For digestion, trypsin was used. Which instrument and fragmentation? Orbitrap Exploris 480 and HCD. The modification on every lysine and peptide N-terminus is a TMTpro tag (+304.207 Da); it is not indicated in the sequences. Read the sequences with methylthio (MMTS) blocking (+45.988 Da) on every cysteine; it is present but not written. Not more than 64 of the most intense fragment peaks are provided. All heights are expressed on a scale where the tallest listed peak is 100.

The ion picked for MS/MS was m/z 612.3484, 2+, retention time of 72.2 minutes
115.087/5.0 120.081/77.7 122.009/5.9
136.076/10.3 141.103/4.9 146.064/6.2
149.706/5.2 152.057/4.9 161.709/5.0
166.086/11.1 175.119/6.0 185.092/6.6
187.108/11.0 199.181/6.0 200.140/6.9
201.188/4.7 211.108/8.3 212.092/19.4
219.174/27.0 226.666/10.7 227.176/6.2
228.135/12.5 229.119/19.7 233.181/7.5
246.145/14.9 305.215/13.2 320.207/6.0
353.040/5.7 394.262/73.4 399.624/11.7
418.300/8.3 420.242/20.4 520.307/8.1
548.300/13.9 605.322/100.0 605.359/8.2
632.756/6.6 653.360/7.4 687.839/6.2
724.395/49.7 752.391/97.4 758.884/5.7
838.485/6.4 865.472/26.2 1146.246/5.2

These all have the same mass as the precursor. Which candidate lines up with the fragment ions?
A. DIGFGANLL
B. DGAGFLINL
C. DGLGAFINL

B (DGAGFLINL). The b and y ion matches total 2 for A, 6 for B and 3 for C.

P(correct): 99%
Matched peaks: 120.081 [immonium F], 199.181 [int. LI-28], 227.176 [int. LI], 228.135 [y2-18], 229.119 [y2-17], 246.145 [y2], 305.215 [tag ion], 420.242 [b1], 520.307 [a3], 548.300 [b3], 605.322 [b4], 724.395 [a5], 752.391 [b5], 865.472 [b6]